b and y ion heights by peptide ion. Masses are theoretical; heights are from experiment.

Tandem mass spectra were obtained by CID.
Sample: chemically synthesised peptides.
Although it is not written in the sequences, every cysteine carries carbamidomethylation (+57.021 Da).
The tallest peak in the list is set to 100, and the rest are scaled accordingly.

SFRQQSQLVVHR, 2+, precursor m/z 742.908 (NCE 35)
235.108[1%] "b2"
312.178[15%] "y2"
391.209[16%] "b3"
411.246[19%] "y3"
483.778[2%] "y8++"
488.254[4%] "b8++"
510.315[13%] "y4"
519.267[5%] "b4"
537.788[3%] "b9++"
547.807[2%] "y9++"
587.322[2%] "b10++"
623.399[11%] "y5"
625.857[9%] "y10++"
647.326[10%] "b5"
655.852[15%] "b11++"
699.392[11%] "y11++"
734.358[100%] "b6"
751.457[6%] "y6"
838.489[25%] "y7"
862.417[6%] "b7"
966.548[18%] "y8"
975.501[10%] "b8"
1074.569[27%] "b9"
1094.607[31%] "y9"
1173.637[53%] "b10"
1310.696[73%] "b11"

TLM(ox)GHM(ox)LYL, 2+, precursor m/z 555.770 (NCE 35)
215.139[4%] "b2"
295.165[20%] "y2"
408.249[3%] "y3"
408.691[5%] "b7++"
419.196[1%] "b4"
448.704[11%] "y7++"
490.222[100%] "b8++"
505.246[1%] "y8++"
703.290[1%] "b6"
749.365[6%] "y6"
816.374[35%] "b7"
896.400[15%] "y7"
979.438[19%] "b8"

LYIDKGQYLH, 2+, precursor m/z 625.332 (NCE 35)
269.161[12%] "y2"
277.155[44%] "b2"
345.695[1%] "b6++"
373.203[20%] "y6++"
390.239[10%] "b3"
430.717[5%] "y7++"
432.224[17%] "y3"
487.259[100%] "y8++"
491.256[3%] "b8++"
505.266[27%] "b4"
547.798[2%] "b9++"
560.283[9%] "y4"
568.790[43%] "y9++"
617.304[76%] "y5"
633.361[2%] "b5"
690.382[4%] "b6"
745.399[39%] "y6"
818.441[30%] "b7"
860.426[63%] "y7"
973.510[66%] "y8"
981.504[14%] "b8"
1094.588[86%] "b9"
1136.573[3%] "y9"

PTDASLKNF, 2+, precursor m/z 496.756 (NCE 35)
166.086[21%] "y1"
199.108[31%] "b2"
280.129[44%] "y2"
314.135[44%] "b3"
357.195[21%] "b7++"
385.172[36%] "b4"
408.224[33%] "y3"
414.217[59%] "b8++"
472.204[18%] "b5"
521.308[23%] "y4"
585.288[38%] "b6"
608.340[46%] "y5"
679.377[33%] "y6"
713.383[79%] "b7"
794.404[100%] "y7"
827.426[18%] "b8"
895.452[38%] "y8"

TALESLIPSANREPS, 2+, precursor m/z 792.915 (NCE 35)
415.219[2%] "b4"
488.246[1%] "y4"
602.289[3%] "y5"
615.335[11%] "b6"
627.346[2%] "b12++"
673.326[2%] "y6"
691.867[3%] "b13++"
706.873[3%] "y13++"
728.419[29%] "b7"
740.394[8%] "b14++"
760.358[2%] "y7"
857.411[100%] "y8"
912.504[6%] "b9"
970.495[13%] "y9"
983.541[2%] "b10"
1083.579[2%] "y10"
1170.611[3%] "y11"
1253.685[1%] "b12"
1382.727[9%] "b13"

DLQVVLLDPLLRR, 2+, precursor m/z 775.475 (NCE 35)
357.177[8%] "b3"
441.780[2%] "y7++"
456.245[12%] "b4"
498.322[10%] "y8++"
547.856[2%] "y9++"
555.314[13%] "b5"
597.390[1%] "y10++"
654.441[100%] "y5"
661.419[3%] "y11++"
668.398[15%] "b6"
717.961[33%] "y12++"
781.482[6%] "b7"
882.552[1%] "y7"
896.509[4%] "b8"
995.636[2%] "y8"
1094.704[1%] "y9"
1375.831[4%] "b12"

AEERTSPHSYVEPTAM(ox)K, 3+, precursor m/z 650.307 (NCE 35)
294.148[2%] "y2"
386.185[2%] "b7++"
454.715[14%] "b8++"
486.231[1%] "b4"
498.231[16%] "b9++"
563.286[18%] "y5"
579.762[12%] "b10++"
587.278[2%] "b5"
589.779[1%] "y10++"
629.297[100%] "b11++"
638.306[18%] "y11++"
674.310[10%] "b6"
692.328[7%] "y6"
693.818[19%] "b12++"
742.344[1%] "b13++"
771.363[1%] "b7"
791.397[11%] "y7"
792.868[5%] "b14++"
810.396[3%] "y14++"
828.387[7%] "b15++"
874.917[2%] "y15++"
901.904[9%] "b16++"
908.422[4%] "b8"
954.460[7%] "y8"
1041.492[11%] "y9"

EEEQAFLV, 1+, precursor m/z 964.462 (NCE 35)
388.135[3%] "b3"
516.194[2%] "b4"
577.334[2%] "y5"
587.231[16%] "b5"
706.377[4%] "y6"
734.299[42%] "b6"
847.383[100%] "b7"